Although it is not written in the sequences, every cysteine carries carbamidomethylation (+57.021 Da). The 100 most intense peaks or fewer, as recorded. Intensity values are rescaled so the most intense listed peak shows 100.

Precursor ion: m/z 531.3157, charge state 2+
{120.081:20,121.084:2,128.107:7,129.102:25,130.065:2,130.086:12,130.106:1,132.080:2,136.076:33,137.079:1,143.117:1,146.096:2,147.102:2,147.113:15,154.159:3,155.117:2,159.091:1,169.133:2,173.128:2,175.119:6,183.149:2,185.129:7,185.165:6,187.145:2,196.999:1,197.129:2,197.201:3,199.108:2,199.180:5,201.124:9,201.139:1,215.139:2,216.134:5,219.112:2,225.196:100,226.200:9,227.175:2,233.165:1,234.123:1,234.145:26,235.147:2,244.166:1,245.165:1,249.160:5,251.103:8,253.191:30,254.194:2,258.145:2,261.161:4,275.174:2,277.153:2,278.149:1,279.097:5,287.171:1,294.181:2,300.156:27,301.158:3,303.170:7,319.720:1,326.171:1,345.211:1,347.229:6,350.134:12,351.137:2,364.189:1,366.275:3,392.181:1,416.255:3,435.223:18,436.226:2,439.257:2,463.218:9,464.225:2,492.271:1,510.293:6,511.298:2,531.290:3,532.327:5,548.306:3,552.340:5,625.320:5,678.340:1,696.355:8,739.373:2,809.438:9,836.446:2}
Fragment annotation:
y1 +K: 147.113
y2 +S: 234.145
y3 +I: 347.229
y4 +Y: 510.293
y5 +D: 625.320
y6 +A: 696.355
y7 +L: 809.438
b2 +[Delta:H(2)C(2)]-LL: 253.191
b3 +L: 366.275
b5 +AD: 552.340
y1-H2O: 129.102
y1-NH3: 130.086
y2-H2O: 216.134
y6-H2O: 678.340
a2: 225.196
int(IS-CO): 173.128
int(LA): 185.129
int(LL-CO): 199.180
int(IS): 201.124
int(LL): 227.175
int(YI-CO): 249.160
int(DY-CO): 251.103
int(YI): 277.153
int(DY): 279.097
int(LAD): 300.156
int(ADY): 350.134
int(YIS): 364.189
int(DYI): 392.181
int(LADY): 463.218
Imm-Y: 136.076
y1-H2O isotope: 130.106
Imm-Y isotope: 137.079
a2 isotope: 226.200
y2 isotope: 235.147
b2 isotope: 254.194
int(LAD) isotope: 301.158
int(ADY) isotope: 351.137
int(LADY) isotope: 464.225
y4 isotope: 511.298
Suggested sequence: [Delta:H(2)C(2)]-LLLADYISK
Match probability: 0.90
PTMs: an acetaldehyde adduct on the N-terminus
Precursor mass error: -0.0 ppm
Bonds covered: 7 of 8
Protein: Uncharacterized protein (TDE_1128, Q73NM4)
Protein positions: 60-68
Protein's organism: Treponema denticola
Neutral mass: 1060.617 Da
Residues whose order the peaks leave open: L1-L2

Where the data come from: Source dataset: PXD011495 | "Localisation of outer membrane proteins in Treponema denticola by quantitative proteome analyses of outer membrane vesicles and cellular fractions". Taxon: Treponema denticola ATCC 35405. The sample: strain: ATCC 35405. Digestion: trypsin. Mass spectrometer used: Q Exactive.